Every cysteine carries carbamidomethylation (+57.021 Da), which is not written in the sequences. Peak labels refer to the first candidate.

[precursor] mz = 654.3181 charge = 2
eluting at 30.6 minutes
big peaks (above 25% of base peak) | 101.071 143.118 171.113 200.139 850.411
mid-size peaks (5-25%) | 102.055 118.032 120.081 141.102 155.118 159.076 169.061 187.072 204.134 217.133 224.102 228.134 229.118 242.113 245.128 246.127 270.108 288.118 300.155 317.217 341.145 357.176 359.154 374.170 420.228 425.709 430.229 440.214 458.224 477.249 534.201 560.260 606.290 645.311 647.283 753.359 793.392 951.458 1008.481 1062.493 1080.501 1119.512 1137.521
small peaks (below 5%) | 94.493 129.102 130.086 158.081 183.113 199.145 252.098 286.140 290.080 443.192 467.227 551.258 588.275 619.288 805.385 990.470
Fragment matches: none made
Sequences that fit: unidentified
Neutral mass: 1306.622 Da

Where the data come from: Proteolysis was carried out with trypsin. Fragmentation by HCD.